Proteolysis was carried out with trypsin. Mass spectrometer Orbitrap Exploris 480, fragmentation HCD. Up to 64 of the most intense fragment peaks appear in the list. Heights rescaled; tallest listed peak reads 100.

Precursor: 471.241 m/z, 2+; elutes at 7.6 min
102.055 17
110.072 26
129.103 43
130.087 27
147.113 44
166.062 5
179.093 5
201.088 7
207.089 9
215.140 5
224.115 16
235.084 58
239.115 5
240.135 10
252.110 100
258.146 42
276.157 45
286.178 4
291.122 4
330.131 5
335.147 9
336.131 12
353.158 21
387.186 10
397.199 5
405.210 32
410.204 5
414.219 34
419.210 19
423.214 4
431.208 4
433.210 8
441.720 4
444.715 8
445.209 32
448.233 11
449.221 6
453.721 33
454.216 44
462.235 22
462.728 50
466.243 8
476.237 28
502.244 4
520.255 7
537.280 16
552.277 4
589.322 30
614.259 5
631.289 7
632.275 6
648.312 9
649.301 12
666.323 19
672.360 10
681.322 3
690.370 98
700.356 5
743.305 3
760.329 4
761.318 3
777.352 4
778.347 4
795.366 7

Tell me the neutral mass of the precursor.
940.467 Da = 2 × (m/z − 1.00728).

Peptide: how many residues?
Length: 8 residues.

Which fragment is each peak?
252.11,b2
690.37,y6
235.08,b2-17
462.73,prec-17^2
276.16,y2
147.11,y1
129.10,y1-18
258.15,y2-18
414.22,y7^2
405.21,y7-18^2
589.32,y5
476.24,y4
130.09,y1-17
110.07,imm. H
462.24,prec-18^2
353.16,b3
666.32,b6
102.06,imm. E
537.28,b5
224.12,a2
336.13,b3-17
649.30,b6-17
448.23,b4-18
387.19,y3-18
672.36,y6-18
335.15,b3-18
648.31,b6-18
466.24,b4
520.26,b5-17
795.37,b7
201.09,int AE
449.22,b4-17
239.12,int HT
215.14,int TI
330.13,int AEE
286.18,int TIA
778.35,b7-17
777.35,b7-18

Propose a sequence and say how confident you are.
NHTIAEEK (almost certain)

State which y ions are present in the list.
y1, y2, y4, y5, y6 and y7.

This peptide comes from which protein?
Heterodisulfide reductase subunit B (SAMN02745219_00973, A0A1M6DMQ0, Desulfofundulus thermosubterraneus), residues 63 to 70.

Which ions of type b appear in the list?
b2, b3, b4, b5, b6 and b7.